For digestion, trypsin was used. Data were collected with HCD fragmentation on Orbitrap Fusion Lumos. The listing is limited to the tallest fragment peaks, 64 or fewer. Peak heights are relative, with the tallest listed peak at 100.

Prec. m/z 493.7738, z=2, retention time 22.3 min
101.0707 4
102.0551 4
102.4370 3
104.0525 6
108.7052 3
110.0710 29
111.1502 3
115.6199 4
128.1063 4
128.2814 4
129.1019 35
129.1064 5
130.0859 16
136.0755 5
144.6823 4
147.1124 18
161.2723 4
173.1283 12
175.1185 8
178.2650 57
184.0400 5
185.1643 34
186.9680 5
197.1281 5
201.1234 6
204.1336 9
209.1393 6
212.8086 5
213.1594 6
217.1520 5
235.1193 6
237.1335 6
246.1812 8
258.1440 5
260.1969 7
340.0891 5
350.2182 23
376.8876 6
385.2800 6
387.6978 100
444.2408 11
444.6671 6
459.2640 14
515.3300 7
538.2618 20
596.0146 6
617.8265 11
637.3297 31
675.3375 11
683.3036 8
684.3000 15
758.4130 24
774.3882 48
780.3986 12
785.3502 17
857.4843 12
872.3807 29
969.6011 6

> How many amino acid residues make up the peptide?
It has 9 residues.

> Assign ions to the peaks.
387.6978	y(7)++
774.3882	y(7)
129.1019	y(1)-H2O
185.1643	a(2)
637.3297	y(6)
110.0710	immonium H
350.2182	b(3)
538.2618	y(5)
147.1124	y(1)
130.0859	y(1)-NH3
444.2408	y(8)++
204.1336	y(2)
213.1594	b(2)
237.1335	int HV
209.1393	int HV-CO
136.0755	immonium Y

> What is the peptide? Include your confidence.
{"VIHVNGYGK": 0.99}

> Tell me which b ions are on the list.
b2 and b3.

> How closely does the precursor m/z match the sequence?
The computed m/z is 493.7745; the error is therefore -1.5 ppm.